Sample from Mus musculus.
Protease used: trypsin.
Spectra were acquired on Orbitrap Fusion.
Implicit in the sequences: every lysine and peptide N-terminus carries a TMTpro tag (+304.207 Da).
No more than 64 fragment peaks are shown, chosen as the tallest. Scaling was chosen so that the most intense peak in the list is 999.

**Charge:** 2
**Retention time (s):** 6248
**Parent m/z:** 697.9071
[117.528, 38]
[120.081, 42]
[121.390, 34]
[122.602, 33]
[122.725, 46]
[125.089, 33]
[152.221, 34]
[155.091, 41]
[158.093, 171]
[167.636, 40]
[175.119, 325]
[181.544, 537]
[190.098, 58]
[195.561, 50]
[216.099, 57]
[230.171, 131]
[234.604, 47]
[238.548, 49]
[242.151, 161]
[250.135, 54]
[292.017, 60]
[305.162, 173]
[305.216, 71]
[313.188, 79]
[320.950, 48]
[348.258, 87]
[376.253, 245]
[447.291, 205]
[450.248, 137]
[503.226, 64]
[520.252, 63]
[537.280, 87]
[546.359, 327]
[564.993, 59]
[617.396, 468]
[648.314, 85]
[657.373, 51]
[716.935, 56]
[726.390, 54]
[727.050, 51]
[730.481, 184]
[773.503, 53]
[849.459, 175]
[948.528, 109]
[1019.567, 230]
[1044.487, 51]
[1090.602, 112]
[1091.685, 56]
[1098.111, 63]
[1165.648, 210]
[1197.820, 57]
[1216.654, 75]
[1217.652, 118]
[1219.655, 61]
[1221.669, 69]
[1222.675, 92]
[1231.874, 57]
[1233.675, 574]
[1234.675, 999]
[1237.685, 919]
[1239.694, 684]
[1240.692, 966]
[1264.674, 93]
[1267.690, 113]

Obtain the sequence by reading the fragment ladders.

The neutral mass is 1393.800 Da for the 2+ precursor at m/z 697.9071.

y ions, from the C-terminus, starting at water plus a proton (19.018):
y1 175.119: +156.101 = R
y3 450.248: +275.129 = a gap, perhaps F + Q
y4 537.280: +87.032 = S
y 849.459: +312.179 = a gap, not read here
y 948.528: +99.069 = V
y 1019.567: +71.039 = A
How far from the last y ion to MH+? 375.24 = A with the terminal +304.21

b ladder from the N-terminus, baseline proton = 1.007:
b1 376.253: +375.246 = A with the terminal +304.21
b2 447.291: +71.038 = A
b3 546.359: +99.068 = V
b4 617.396: +71.037 = A
b5 730.481: +113.085 = L/I

Joining the ladders at b 730.481 and y 537.280: 128.05 = Q

Together the steps give AAVALQS[275.129]R, with each open stretch written as its mass. Any L could be I.

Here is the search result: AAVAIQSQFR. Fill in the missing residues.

QF weighs 275.127, for the gap of 275.129.
Calculated mass 1393.800 Da; observed 1393.800 Da.

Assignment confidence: very strong, 99%
Marked peaks:
F immonium	120.081
y1-NH3	158.093
y1	175.119
internal AVA	242.151
y2-NH3	305.162
intact tag	305.216
internal AIQ	313.188
a1	348.258
b1	376.253
b2	447.291
y3	450.248
y4-NH3	520.252
y4	537.280
b3	546.359
b4	617.396
y5-NH3	648.314
b5	730.481
y7	849.459
y8	948.528
y9	1019.567